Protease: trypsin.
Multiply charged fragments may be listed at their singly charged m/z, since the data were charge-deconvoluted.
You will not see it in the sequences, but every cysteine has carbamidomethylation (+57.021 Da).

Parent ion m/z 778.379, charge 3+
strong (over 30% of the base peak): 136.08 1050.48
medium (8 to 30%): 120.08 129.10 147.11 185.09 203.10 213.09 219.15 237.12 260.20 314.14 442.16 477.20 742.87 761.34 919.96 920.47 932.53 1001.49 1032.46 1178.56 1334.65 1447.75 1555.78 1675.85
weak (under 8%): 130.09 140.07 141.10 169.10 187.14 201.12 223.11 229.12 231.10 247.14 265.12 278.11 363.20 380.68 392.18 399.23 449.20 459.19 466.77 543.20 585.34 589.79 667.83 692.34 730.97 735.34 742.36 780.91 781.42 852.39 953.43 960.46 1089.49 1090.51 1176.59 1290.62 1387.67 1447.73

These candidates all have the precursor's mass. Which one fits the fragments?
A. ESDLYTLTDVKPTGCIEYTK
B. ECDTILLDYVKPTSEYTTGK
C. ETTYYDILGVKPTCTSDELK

Choose C, ETTYYDILGVKPTCTSDELK. Compare the matched b and y ions: 2 for A, 2 for B and 16 for C.

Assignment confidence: 0.99
Explained peaks:
147.11  y1
260.20  y2
692.34  y6
852.39  y7
953.43  y8
1050.48  y9
1178.56  y10
589.79  y10++
1334.65  y12
667.83  y12++
1447.75  y13
780.91  y14++
1675.85  y15
919.96  y16++
1001.49  y17++
231.10  b2
129.10  y1-H2O
130.09  y1-NH3
1032.46  y9-H2O
213.09  b2-H2O
314.14  b3-H2O
477.20  b4-H2O
203.10  a2
201.12  int(DI-CO)
229.12  int(DI)
237.12  int(TY-CO)
265.12  int(TY)
392.18  int(YDI)
399.23  int(DILG)
442.16  int(YYD)
543.20  int(TYYD)
136.08  Y immonium